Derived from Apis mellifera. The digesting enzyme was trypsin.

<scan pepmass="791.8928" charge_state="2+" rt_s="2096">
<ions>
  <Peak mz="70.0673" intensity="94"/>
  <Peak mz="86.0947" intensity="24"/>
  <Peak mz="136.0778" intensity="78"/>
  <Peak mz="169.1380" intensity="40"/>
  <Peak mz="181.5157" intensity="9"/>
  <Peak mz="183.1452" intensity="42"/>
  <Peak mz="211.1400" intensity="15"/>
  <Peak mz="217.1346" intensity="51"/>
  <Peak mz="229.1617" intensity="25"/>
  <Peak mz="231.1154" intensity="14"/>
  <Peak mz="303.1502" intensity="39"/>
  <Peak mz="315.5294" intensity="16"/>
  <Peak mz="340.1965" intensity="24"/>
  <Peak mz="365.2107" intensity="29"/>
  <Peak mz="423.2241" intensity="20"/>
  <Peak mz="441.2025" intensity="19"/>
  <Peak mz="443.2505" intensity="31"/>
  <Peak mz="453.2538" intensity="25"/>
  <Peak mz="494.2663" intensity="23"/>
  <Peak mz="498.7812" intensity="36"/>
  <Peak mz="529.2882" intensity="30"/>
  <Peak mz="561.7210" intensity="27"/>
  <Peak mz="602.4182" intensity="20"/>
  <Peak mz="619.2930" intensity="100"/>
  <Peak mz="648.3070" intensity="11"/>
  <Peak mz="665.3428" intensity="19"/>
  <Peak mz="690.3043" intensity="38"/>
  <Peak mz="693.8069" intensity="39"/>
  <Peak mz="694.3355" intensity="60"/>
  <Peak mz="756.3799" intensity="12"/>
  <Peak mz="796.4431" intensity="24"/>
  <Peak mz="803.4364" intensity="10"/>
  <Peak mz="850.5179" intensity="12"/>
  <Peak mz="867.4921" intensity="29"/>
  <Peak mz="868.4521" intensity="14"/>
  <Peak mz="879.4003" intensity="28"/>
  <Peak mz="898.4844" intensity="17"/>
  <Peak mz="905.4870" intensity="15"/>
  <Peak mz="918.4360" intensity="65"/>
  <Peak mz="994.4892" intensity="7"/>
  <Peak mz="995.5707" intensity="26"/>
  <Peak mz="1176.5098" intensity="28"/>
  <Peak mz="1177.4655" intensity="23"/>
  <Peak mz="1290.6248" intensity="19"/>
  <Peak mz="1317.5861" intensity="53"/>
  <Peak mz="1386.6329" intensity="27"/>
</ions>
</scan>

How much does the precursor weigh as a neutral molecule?
Take the m/z, subtract 1.00728, multiply what remains by 2, and you get 1581.771 Da.

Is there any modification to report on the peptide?
No, nothing to report.

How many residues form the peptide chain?
A total of 13 residues.

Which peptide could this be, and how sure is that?
PVPLEEDIAWEER (99%)

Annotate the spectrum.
{"619.2930": "y4", "690.3043": "y5 +A", "803.4364": "y6 +I", "918.4360": "y7 +D", "1176.5098": "y9 +EE", "1386.6329": "y11 +PL", "693.8069": "y11^2", "665.3428": "b6", "169.1380": "a2", "70.0673": "immonium P", "86.0947": "immonium L/I"}

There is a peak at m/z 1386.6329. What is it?
m/z 1386.6329: y11, the last 11 residues (PLEEDIAWEER), charge 1+.